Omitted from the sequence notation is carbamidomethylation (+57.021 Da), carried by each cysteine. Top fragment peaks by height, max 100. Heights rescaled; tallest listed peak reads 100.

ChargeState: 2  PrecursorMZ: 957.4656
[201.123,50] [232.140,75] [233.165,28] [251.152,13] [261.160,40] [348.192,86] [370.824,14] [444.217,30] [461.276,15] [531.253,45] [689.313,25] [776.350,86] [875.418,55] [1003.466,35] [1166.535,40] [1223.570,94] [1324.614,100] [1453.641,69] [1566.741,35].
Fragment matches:
- 201.123: b2
- 232.140: y2
- 233.165: int. LF-CO
- 261.160: int. LF
- 348.192: b3
- 444.217: y4
- 461.276: b4
- 531.253: y5
- 689.313: y7
- 776.350: y8
- 875.418: y9
- 1003.466: y10
- 1166.535: y11
- 1223.570: y12
- 1324.614: y13
- 1453.641: y14
- 1566.741: y15
Putative peptide: SLFLETGYQVSGTSPDGR
Assignment confidence: 0.99
Other candidates: -
Mods: none
Calculated monoisotopic mass: 1912.9167 Da
Error: -0.0 ppm
Matched intensity: 97%
Cleavages seen: 13 of 17
Neutral mass: 1912.917 Da
Order not shown by the fragments: S1-L2, G12-T13, P15-D16, G17-R18

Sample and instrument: The study's record names Synechococcus sp. and Picosynechococcus sp. PCC 7002. Sample details: strain: PCC 7002; material: cells; medium: A+ medium, 37 °C, continuous light; treatment: biotin-phenol 2.5 mM 30 min then H2O2 10 mM 1 min (APEX2 labelling); extract: streptavidin enrichment of biotinylated proteins, on-bead trypsin digest. Proteins were subjected to digestion with trypsin. Data were collected on Q Exactive HF-X. Fragment m/z values are singly charged equivalents where a charge could be assigned, and as recorded otherwise.